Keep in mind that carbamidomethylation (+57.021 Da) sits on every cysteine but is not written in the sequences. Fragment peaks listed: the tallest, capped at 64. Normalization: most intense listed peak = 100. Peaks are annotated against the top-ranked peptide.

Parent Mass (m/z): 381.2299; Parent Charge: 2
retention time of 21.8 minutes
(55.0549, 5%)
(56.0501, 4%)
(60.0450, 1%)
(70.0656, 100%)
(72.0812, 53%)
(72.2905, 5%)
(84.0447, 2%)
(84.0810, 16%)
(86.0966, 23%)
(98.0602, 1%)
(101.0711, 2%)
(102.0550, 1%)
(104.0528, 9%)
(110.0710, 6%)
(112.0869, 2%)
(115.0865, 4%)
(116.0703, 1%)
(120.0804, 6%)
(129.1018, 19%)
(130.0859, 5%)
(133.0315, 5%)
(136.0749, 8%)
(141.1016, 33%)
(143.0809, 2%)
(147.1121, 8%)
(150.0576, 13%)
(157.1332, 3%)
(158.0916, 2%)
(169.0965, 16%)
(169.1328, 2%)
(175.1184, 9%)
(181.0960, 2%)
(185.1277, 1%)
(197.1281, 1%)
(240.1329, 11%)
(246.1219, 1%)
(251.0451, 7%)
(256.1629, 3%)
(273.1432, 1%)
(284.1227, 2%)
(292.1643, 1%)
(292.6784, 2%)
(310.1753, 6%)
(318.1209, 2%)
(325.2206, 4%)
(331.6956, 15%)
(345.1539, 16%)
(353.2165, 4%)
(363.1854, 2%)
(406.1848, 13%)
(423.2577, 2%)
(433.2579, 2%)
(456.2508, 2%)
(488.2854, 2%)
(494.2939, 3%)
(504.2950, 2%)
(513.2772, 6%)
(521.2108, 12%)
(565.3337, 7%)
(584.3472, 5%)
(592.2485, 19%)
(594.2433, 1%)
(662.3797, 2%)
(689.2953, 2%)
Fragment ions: 147.1121 y1; 310.1753 y2; 423.2577 y3; 494.2939 y4; 565.3337 y5; 662.3797 y6; 331.6956 y6^2; 197.1281 b2; 129.1018 y1-H2O; 130.0859 y1-NH3; 292.1643 y2-H2O; 169.1328 a2; 115.0865 AA-CO internal; 141.1016 PA-CO internal; 143.0809 AA internal; 157.1332 AL-CO internal; 169.0965 PA internal; 185.1277 AL internal; 240.1329 PAA internal; 256.1629 AAL internal; 353.2165 PAAL internal; 70.0656 imm P; 72.0812 imm V; 84.0810 imm K-NH3; 86.0966 imm L/I; 136.0749 imm Y
Peptide candidates:
* VPAALYK, 99%
Calculated monoisotopic mass: 760.4483 Da
Explained intensity: 66%
Bonds covered: 6 of 6
From protein: Putative Tol-Pal system protein YbgF (NITMOv2_3693, A0A0K2GGJ8)
Protein positions: 211-217
Organism: Nitrospira moscoviensis
Neutral mass: 760.445 Da
Order not fixed by the main ion series: none

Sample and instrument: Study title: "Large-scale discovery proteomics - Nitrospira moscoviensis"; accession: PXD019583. The sample comes from Nitrospira moscoviensis. The sample: run type: fraction series; strain: M-1; genome: NZ_CP011801.1; material: cells; medium: NOB mineral salts medium with nitrite; setting: membrane bioreactor, steady state; extract: soluble protein fraction, high pH reversed-phase fractionated; fraction: high pH fraction 3. Proteolytic enzyme: trypsin. The experiment used Q Exactive as its mass spectrometer.